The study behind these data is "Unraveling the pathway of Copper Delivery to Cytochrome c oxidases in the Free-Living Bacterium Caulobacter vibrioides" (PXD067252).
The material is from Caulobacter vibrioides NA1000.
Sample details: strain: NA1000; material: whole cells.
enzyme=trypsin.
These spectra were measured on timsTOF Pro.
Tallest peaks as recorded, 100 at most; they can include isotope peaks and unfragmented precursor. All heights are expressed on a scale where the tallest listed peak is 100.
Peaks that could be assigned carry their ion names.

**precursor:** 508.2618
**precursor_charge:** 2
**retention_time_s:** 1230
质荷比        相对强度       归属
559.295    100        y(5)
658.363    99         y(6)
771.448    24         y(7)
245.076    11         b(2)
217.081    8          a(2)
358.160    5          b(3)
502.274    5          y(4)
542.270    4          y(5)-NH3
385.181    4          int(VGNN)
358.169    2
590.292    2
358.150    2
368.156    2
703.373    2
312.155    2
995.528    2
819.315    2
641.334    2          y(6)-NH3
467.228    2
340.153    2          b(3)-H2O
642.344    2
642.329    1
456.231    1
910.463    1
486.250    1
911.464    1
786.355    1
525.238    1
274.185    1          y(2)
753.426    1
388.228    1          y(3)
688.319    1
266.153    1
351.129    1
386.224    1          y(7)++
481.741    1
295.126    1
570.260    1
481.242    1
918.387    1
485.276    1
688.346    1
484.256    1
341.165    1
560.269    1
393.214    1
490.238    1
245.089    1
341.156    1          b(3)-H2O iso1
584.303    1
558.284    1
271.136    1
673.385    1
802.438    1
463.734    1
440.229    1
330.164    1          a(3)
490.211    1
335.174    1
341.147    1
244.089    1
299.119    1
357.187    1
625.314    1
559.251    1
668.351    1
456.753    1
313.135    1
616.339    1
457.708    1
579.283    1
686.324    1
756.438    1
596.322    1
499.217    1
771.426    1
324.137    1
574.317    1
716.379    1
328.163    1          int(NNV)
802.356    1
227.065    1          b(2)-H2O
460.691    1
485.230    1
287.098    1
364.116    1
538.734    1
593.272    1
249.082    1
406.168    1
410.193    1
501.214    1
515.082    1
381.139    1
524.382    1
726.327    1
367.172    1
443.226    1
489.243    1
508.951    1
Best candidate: DEIVGNNVR (prob. 0.99)
Theoretical neutral mass: 1014.5094 Da; Precursor mass error: -0.4 ppm; Intensity explained: 80%; Backbone bonds with an ion: 6 of 8; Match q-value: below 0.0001; Species: Caulobacter vibrioides; Measured neutral mass: 1014.509 Da; Residues whose order the peaks leave open: D1-E2, V8-R9